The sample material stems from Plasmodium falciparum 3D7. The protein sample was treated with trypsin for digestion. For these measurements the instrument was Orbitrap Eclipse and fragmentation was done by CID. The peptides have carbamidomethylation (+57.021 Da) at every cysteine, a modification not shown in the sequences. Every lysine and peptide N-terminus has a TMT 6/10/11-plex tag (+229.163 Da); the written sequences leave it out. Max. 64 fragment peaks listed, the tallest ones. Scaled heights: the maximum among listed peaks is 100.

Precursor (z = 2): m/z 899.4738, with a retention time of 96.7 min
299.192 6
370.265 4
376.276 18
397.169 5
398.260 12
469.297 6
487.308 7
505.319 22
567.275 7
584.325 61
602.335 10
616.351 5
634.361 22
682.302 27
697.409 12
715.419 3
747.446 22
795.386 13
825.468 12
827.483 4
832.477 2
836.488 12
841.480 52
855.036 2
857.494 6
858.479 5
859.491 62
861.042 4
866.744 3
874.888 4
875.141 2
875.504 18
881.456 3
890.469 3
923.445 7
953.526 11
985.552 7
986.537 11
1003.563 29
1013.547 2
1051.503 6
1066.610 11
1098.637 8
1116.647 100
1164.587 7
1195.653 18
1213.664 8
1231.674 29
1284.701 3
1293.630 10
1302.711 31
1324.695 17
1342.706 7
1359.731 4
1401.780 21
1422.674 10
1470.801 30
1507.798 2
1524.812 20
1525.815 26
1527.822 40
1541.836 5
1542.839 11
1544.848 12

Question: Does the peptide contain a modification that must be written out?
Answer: Yes, it bears phosphorylation on S1.

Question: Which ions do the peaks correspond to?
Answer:
1116.647 y7
584.325 b4-H3PO4
1302.711 y9
1003.563 y6
1231.674 y8
682.302 b4
505.319 y2
634.361 y3
747.446 y4
1401.780 y10
1195.653 b9-H3PO4
376.276 y1
875.504 y5
1324.695 b10-H3PO4
795.386 b5
697.409 b5-H3PO4
825.468 b6-H3PO4
398.260 b2-H3PO4
1066.610 b8-H3PO4
953.526 b7-H3PO4
986.537 y6-NH3
1422.674 b10
1293.630 b9
1098.637 y7-H2O
1213.664 y8-H2O
985.552 y6-H2O
1164.587 b8
567.275 b3
487.308 y2-H2O
923.445 b6
857.494 y5-H2O
1051.503 b7
469.297 b3-H3PO4
858.479 y5-NH3
397.169 b1
616.351 y3-H2O
890.469 parent-H2O(2+)
1284.701 y9-H2O

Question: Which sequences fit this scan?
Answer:
  S[Phospho]VADIQQLEEK [firm]

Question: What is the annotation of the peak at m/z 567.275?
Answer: Assignment for m/z 567.275: b3, i.e. the first 3 residues (SVA), charge 1+.

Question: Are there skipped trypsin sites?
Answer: None.